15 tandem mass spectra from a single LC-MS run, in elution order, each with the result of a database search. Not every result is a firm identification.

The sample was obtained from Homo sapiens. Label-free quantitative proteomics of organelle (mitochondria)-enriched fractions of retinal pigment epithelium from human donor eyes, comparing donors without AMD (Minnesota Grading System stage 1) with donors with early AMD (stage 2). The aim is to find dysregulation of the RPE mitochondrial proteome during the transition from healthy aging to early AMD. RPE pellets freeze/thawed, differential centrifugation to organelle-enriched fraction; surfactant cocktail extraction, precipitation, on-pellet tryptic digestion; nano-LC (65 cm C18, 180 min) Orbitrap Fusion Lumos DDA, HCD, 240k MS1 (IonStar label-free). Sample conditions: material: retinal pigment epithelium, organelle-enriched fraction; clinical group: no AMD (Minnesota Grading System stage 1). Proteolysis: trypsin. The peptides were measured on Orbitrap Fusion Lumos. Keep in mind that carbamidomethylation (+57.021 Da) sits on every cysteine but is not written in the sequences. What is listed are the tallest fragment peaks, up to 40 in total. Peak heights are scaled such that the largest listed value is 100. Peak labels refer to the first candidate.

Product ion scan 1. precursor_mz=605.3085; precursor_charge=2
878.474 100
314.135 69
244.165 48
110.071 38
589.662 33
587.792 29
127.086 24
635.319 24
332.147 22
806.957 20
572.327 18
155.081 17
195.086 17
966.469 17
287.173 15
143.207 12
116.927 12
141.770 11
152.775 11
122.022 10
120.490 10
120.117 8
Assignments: y2 +PK (244.165), y8 (878.474), b2 +GH (195.086), b3 +H (332.147), b3-H2O (314.135), internal PTLGEH (635.319), immonium H (110.071)
Peptide: GHHPTLGEHPK
Reliability: 0.90
Modifications: none
Theoretical neutral mass: 1208.6051 Da
Share of listed intensity explained: 56%
Protein's organism: Homo sapiens
Neutral mass: 1208.602 Da
Residues whose order the peaks leave open: G1-H2, P4-H9, P10-K11

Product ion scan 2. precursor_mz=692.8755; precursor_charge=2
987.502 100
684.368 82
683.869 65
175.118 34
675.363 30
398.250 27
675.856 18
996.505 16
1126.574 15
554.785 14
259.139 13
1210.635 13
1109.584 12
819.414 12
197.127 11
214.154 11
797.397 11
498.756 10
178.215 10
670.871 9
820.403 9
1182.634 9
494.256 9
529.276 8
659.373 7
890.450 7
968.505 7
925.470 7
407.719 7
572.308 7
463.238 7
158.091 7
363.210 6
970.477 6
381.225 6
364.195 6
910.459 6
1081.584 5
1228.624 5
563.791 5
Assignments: y1 +R (175.118), y7 (819.414), y8 +A (890.450), y9 +P (987.502), y9^2 (494.256), y10^2 +R (572.308), b3 +QLR (398.250), b7 (797.397), b8 +Q (925.470), b8^2 (463.238), b9 +A (996.505), b9^2 (498.756), b10 +L (1109.584), b11 +T (1210.635), y1-NH3 (158.091), y2-NH3 (259.139), y9-NH3 (970.477), y10-NH3 (1126.574), y10-NH3^2 (563.791), b3-NH3 (381.225), a2 (214.154), a9 (968.505), a11 (1182.634), parent-H2O^2 (683.869), parent-NH3^2 (684.368)
Peptide: QLRPACAQALTR
Reliability: 0.99
Modifications: only the fixed ones
Theoretical neutral mass: 1383.7405 Da
Share of listed intensity explained: 77%
Protein's organism: Homo sapiens
Neutral mass: 1383.736 Da
Residues whose order the peaks leave open: Q1-L2, C6-A7

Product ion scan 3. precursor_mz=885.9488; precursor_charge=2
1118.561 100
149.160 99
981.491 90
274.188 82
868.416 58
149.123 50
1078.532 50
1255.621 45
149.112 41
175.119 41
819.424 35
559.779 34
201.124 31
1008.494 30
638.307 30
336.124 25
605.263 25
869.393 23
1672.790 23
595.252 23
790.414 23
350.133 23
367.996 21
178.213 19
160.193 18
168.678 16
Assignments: y1 +R (175.119), y5 (638.307), y7 +MV (868.416), y8 +L (981.491), y9 +H (1118.561), y9^2 (559.779), y10 +H (1255.621), b2 +SL (201.124), b7 (790.414)
Peptide: SLITTHHLMVYGNER
Reliability: 0.90
Modifications: none
Theoretical neutral mass: 1769.8883 Da
Share of listed intensity explained: 43%
Protein's organism: Homo sapiens
Neutral mass: 1769.883 Da
Residues whose order the peaks leave open: S1-L2, I3-T5, M9-V10, Y11-E14

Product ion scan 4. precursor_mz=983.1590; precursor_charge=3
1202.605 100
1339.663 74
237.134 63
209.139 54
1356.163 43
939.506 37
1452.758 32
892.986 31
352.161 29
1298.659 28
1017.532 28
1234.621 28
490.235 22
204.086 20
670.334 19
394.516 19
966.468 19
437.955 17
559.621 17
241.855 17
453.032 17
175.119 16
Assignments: y1 +R (175.119), y5 (490.235), y10 (1017.532), y12 +GQ (1202.605), y13 +H (1339.663), y13^2 (670.334), y14 +L (1452.758), y25^2 (1234.621), y26^2 +K (1298.659), y27^2 +D (1356.163), b2 +HV (237.134), b3 +D (352.161), b10 (966.468), a2 (209.139)
Peptide: HVDKGTAEGAVDAMLLHGQDVITVSNGGR
Reliability: 0.90
Modifications: none
Theoretical neutral mass: 2946.4618 Da
Share of listed intensity explained: 76%
Protein's organism: Homo sapiens
Neutral mass: 2946.455 Da
Residues whose order the peaks leave open: H1-V2, G5-A10, V11-L15, G18-Q19, D20-V24, S25-G28

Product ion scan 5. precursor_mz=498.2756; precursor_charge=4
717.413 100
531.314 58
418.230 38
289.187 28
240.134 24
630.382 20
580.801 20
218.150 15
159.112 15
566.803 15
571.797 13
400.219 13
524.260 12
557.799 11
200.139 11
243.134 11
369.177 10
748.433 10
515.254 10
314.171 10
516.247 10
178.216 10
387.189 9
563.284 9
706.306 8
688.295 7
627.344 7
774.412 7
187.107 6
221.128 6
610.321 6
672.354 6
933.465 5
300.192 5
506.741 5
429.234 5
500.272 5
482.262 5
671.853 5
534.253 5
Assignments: y2 +AK (218.150), y3 +A (289.187), y4 +E (418.230), y5 +L (531.314), y6 +V (630.382), y7 +S (717.413), b3 +EKE (387.189), b4 +F (534.253), b6 +GD (706.306), b8 +KV (933.465), b9^2 +N (524.260), b10^2 +L (580.801), y2-H2O (200.139), y4-H2O (400.219), b2-H2O (240.134), b3-H2O (369.177), b4-H2O (516.247), b6-H2O (688.295), b9-H2O^2 (515.254), b10-H2O^2 (571.797), b12-H2O^2 (671.853), internal SV-CO (159.112), internal SV (187.107), internal LE (243.134), internal LSV (300.192), internal LEA (314.171), internal SVLE (429.234), b12-H2O^2 isotope (672.354)
Peptide: EKEFGDKVNLLSVLEAAK
Reliability: 0.99
Modifications: none
Theoretical neutral mass: 1989.0783 Da
Share of listed intensity explained: 83%
Protein's organism: Homo sapiens
Neutral mass: 1989.073 Da
Residues whose order the peaks leave open: E1-E3, G5-D6, K7-V8, A17-K18

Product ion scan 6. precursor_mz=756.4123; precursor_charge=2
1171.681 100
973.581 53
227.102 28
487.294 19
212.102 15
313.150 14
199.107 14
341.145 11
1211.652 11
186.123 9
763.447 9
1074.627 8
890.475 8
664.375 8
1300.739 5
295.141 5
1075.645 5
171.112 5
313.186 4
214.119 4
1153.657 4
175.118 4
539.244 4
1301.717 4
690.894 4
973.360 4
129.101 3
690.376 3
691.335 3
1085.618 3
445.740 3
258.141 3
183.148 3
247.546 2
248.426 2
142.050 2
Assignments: y1 +R (175.118), y5 (664.375), y6 +V (763.447), y8 +PL (973.581), y8^2 (487.294), y9 +T (1074.627), y10 +P (1171.681), b3 +GGP (212.102), b4 +E (341.145), b6 +PT (539.244), a4 (313.150), internal PT-CO (171.112), internal PT (199.107), internal PE (227.102)
Peptide: GGPEPTPLVQTFLR
Reliability: 0.99
Modifications: none
Theoretical neutral mass: 1510.8144 Da
Share of listed intensity explained: 76%
Protein's organism: Homo sapiens
Neutral mass: 1510.810 Da
Residues whose order the peaks leave open: G1-P3, P7-L8, Q10-L13

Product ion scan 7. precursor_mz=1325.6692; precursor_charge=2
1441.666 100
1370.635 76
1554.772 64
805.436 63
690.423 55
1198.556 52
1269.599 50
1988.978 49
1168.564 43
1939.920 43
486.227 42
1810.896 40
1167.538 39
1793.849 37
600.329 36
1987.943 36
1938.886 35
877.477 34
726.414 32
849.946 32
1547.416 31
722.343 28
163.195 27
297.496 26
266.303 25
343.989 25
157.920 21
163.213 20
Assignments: y6 (690.423), y7 +D (805.436), y10 +YDD (1198.556), y11 +A (1269.599), y12 +T (1370.635), y13 +A (1441.666), y14 +L (1554.772), y16 +QQ (1810.896), b4 (486.227), y16-NH3 (1793.849)
Peptide: TQQQLLQQQLATAYDDDTTSLLR
Reliability: 0.90
Modifications: none
Theoretical neutral mass: 2649.3246 Da
Share of listed intensity explained: 50%
Protein's organism: Homo sapiens
Neutral mass: 2649.324 Da
Residues whose order the peaks leave open: T1-Q4, L5-Q7, Y14-D16, T18-R23

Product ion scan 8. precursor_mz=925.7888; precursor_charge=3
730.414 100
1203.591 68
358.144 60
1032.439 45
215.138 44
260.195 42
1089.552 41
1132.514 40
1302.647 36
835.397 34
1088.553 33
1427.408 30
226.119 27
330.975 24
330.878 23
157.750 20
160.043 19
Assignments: y2 +LK (260.195), y6 (730.414), y10 (1088.553), y11 +D (1203.591), y12 +V (1302.647), b8 (1032.439), b14-H2O^2 (835.397), a2 (215.138), internal PME (358.144), y10 isotope (1089.552)
Peptide: ELYTHLCDVVDKVDGDSVPMEILK
Reliability: 0.90
Modifications: only the fixed ones
Theoretical neutral mass: 2774.3507 Da
Share of listed intensity explained: 73%
Protein's organism: Homo sapiens
Neutral mass: 2774.345 Da
Residues whose order the peaks leave open: E1-D8, V9-K12, G15-V18, P19-I22, L23-K24

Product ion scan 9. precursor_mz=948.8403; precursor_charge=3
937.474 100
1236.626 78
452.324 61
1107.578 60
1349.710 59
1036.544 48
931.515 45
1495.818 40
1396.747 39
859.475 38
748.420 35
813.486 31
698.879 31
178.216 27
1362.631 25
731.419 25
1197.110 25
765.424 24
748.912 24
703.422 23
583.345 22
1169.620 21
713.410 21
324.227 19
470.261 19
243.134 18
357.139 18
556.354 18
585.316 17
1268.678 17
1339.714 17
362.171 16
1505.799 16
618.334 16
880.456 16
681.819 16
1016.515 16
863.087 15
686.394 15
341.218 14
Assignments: y7 (765.424), y8 +D (880.456), y9 +G (937.474), y10 +V (1036.544), y11 +A (1107.578), y12 +E (1236.626), y13 +I (1349.710), y15 +GV (1505.799), y21^2 (1016.515), y24^2 +PYT (1197.110), b4 (452.324), b7 +PYT (813.486), b11 (1169.620), b11^2 (585.316), b12 +V (1268.678), b13 +A (1339.714), b14 +G (1396.747), b14^2 (698.879), b15 +V (1495.818), b15^2 (748.420), internal IE (243.134), internal PLL (324.227), internal AGVI (341.218), internal PGSD (357.139), internal PYT (362.171)
Peptide: KPLLPYTPGSDVAGVIEAVGDNASAFKK
Reliability: 0.90
Modifications: none
Theoretical neutral mass: 2843.5069 Da
Share of listed intensity explained: 71%
Protein's organism: Homo sapiens
Neutral mass: 2843.499 Da
Residues whose order the peaks leave open: K1-L4, P5-T7, P8-D11, N22-K28

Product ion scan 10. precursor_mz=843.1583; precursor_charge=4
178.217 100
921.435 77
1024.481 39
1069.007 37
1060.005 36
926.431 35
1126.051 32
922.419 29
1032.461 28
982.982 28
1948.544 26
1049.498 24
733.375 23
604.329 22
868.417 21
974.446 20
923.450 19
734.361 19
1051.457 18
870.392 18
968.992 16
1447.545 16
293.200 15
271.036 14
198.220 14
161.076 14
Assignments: y5 (604.329), y6 +E (733.375), y8 +GM (921.435), y9 +Q (1049.498), b17^2 (926.431), b18^2 +I (982.982), b20^2 +TA (1069.007), y9-NH3 (1032.461), b19-H2O^2 (1024.481), b20-H2O^2 (1060.005)
Peptide: EALPGPHYYTWGDHGGIITAIAQGMETNELK
Reliability: 0.60
Could also be: something unlisted, 0.40
Neutral mass: 3368.604 Da

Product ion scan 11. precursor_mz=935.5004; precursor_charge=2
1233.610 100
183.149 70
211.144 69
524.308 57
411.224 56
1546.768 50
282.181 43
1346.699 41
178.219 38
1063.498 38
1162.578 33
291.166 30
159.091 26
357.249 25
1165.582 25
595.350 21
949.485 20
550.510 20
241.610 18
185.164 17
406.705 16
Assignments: y3 +GSK (291.166), y9 (1063.498), y10 +V (1162.578), y11 +A (1233.610), y12 +I (1346.699), y14 +AE (1546.768), b2 +IP (211.144), b5 +IAE (524.308), a2 (183.149), internal PIA (282.181), internal PIAE (411.224), immonium W (159.091)
Peptide: IPIAEIAVNWTEIEGSK
Reliability: 0.90
Modifications: none
Theoretical neutral mass: 1868.9884 Da
Share of listed intensity explained: 76%
Protein's organism: Homo sapiens
Neutral mass: 1868.986 Da
Residues whose order the peaks leave open: I1-P2, A4-E5, N9-E14, G15-K17

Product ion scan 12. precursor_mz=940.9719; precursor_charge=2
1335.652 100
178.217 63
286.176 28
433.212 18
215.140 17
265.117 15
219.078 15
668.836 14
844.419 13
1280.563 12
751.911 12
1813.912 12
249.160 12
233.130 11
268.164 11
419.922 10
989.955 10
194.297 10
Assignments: y11 (1335.652), b2 +TL (215.140), b3 +A (286.176), b4 +M(+15.99) (433.212), b3-H2O (268.164), internal AM(+15.99) (219.078)
Peptide: TLAM(+15.99)LPGMDLQYVAWR
Reliability: 0.90
Modifications: oxidation on M4
Theoretical neutral mass: 1879.9325 Da
Share of listed intensity explained: 49%
Protein's organism: Homo sapiens
Neutral mass: 1879.929 Da
Residues whose order the peaks leave open: T1-L2, P6-R16

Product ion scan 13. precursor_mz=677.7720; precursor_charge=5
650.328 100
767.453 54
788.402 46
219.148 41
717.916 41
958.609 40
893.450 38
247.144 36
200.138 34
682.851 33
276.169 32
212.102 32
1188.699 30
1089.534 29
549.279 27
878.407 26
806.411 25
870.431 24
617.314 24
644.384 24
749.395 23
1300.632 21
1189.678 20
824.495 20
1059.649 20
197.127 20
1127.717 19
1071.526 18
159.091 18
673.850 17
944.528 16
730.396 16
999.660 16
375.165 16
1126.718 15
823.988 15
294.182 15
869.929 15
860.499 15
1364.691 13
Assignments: y2 +FK (294.182), y8 (958.609), y9 +T (1059.649), y10 +E (1188.699), y11^2 +V (644.384), y12^2 +F (717.916), y13^2 +V (767.453), y14^2 +I (823.988), b2 +FK (276.169), b12 (1364.691), b12^2 (682.851), b14^2 +PN (788.402), b15^2 +Y (869.929), b12-H2O^2 (673.850), internal PNY (375.165), y14^2 isotope (824.495), b15^2 isotope (870.431)
Peptide: FKPSYVHSFGLTPNYIVFVETPVKINLFK
Reliability: 0.90
Modifications: none
Theoretical neutral mass: 3383.8322 Da
Share of listed intensity explained: 42%
Protein's organism: Homo sapiens
Neutral mass: 3383.824 Da
Residues whose order the peaks leave open: F1-K2, P3-T12, P13-N14, P22-L27, F28-K29

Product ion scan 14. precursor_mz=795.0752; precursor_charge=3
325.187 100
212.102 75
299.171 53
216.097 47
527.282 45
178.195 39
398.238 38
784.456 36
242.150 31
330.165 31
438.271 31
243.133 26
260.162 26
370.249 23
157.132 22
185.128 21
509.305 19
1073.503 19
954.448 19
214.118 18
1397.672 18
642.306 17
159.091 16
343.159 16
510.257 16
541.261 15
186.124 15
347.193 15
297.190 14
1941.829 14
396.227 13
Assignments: y2 +QL (260.162), y3 +S (347.193), y7 (784.456), b2 +AL (185.128), b3 +N (299.171), b4 +V (398.238), b5 +E (527.282), b10 (954.448), y2-H2O (242.150), y2-NH3 (243.133), y3-NH3 (330.165), b5-NH3 (510.257), a2 (157.132), internal GTG (216.097), internal PNI (325.187), internal NVE (343.159), internal LAPN (396.227), internal PNII (438.271), internal PDGTGL (541.261)
Peptide: ALNVEPDGTGLTCSLAPNIISQL
Reliability: 0.90
Modifications: only the fixed ones
Theoretical neutral mass: 2382.2101 Da
Share of listed intensity explained: 68%
Protein's organism: Homo sapiens
Neutral mass: 2382.204 Da
Residues whose order the peaks leave open: A1-L2, P6-G10, L11-A16, P17-I20, Q22-L23

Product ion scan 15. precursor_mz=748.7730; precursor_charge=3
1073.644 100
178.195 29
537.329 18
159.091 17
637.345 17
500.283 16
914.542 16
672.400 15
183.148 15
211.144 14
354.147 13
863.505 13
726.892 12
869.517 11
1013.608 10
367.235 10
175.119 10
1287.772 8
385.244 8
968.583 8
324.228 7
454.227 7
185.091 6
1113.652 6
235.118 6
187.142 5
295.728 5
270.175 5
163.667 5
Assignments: y1 +R (175.119), y4 +PID (500.283), y5 +H (637.345), y7 +II (863.505), y9 +PI (1073.644), y9^2 (537.329), y11 +TI (1287.772), internal IP-CO (183.148), internal IP (211.144), internal HP (235.118), internal IPI (324.228), internal GLLT (385.244), immonium W (159.091)
Peptide: WTTTALGLLTIPIIIHPIDR
Reliability: 0.90
Modifications: none
Theoretical neutral mass: 2243.3042 Da
Share of listed intensity explained: 60%
Protein's organism: Homo sapiens
Neutral mass: 2243.297 Da
Residues whose order the peaks leave open: W1-L9, T10-I11, P12-I13, P17-D19